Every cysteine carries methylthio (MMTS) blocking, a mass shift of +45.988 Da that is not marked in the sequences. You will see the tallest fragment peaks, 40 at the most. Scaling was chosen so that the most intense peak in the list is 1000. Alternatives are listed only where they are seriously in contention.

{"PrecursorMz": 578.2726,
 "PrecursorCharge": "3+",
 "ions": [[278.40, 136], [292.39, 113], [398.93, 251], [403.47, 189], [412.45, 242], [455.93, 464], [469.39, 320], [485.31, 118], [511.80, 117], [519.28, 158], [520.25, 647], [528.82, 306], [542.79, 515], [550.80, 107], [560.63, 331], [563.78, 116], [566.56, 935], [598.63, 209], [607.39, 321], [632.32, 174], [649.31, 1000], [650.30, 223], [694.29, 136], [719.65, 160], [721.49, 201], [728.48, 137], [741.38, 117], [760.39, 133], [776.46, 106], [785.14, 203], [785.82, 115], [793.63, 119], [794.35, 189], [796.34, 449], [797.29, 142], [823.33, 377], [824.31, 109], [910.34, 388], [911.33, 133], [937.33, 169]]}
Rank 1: YKLDSSENFEEIMK
Probability: 0.99
Not ruled out: n/a
Theoretical neutral mass: 1731.8026 Da; Mass error: -3.8 ppm; Matched intensity: 62%; Protein: Cytosolic fatty-acid binding proteins domain-containing protein (BEMITA_LOCUS4708, A0A9P0A8C8); Protein positions: 62-75; Precursor neutral mass: 1731.796 Da; Order taken from the database: Y1-K2, L3-S5, E10-I12
Marked peaks: 412.45 is b7^2, 455.93 is y7^2, 469.39 is b8^2, 520.25 is y4 or b4, 542.79 is b9^2, 563.78 is y9^2, 607.39 is y10^2 or b10^2, 649.31 is y5, 650.30 is y5+i, 694.29 is b6, 721.49 is y12^2, 728.48 is b12^2, 776.46 is y13-H2O^2, 794.35 is b13^2, 796.34 is y6, 797.29 is y6+i, 823.33 is b7, 824.31 is b7+i, 910.34 is y7, 911.33 is y7+i, 937.33 is b8

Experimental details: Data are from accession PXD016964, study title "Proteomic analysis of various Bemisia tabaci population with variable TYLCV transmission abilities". Sample species: Bemisia tabaci. Recorded for this sample: material: whole adult insects; medium: cotton seedlings. Proteolytic enzyme: trypsin. Recorded on LTQ Orbitrap Velos. MS2 resolution: low (0.5 m/z tolerance).